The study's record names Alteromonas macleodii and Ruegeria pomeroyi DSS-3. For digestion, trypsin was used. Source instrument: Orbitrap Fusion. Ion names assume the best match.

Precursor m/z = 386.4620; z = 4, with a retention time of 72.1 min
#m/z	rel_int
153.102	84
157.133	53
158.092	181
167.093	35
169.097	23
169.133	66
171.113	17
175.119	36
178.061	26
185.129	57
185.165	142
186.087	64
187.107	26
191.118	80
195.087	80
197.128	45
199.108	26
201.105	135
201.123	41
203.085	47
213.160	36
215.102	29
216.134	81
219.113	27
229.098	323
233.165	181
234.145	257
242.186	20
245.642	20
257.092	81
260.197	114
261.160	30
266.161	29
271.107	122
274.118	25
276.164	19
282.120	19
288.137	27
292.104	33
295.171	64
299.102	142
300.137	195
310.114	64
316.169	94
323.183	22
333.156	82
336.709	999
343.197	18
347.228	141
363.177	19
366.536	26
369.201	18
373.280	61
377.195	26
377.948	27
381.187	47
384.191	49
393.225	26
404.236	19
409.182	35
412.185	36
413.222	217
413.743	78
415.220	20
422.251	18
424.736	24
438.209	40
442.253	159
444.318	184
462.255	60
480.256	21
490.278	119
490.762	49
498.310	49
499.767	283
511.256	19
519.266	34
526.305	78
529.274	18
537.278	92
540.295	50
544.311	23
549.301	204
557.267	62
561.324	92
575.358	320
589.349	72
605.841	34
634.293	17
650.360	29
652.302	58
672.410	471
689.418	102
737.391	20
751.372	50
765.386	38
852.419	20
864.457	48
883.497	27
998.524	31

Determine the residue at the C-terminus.
Lysine, written K.

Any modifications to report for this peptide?
No reportable modification.

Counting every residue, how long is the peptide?
Residue count: 14.

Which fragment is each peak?
158.092: a2 | 186.087: b2 | 216.134: y2-H2O | 234.145: y2 | 276.164: y7^3 | 295.171: y8^3 | 310.114: internal-DGH | 323.183: internal-GHK | 333.156: b3 | 343.197: internal-KVD | 347.228: y3 | 366.536: y10^3 | 409.182: internal-VDGH | 413.743: y7^2 | 415.220: internal-VDIS | 422.251: internal-GHKV | 438.209: internal-DGHK | 442.253: y8^2 | 462.255: y4 | 480.256: internal-HKVD | 490.762: y9-H2O^2 | 499.767: y9^2 | 540.295: y10-H2O^2 | 549.301: y10^2 | 561.324: y5 | 605.841: y11^2 | 689.418: y6 | 883.497: y8 | 998.524: y9

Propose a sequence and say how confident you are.
NAFIVDGHKVDISK
Probability: 99%
Probable second peptide in the scan: VPMALLK, 2+, precursor 386.24. Ions: 197.128: b2 | 260.197: y2 | 373.280: y3 | 444.318: y4 | 575.358: y5 | 672.410: y6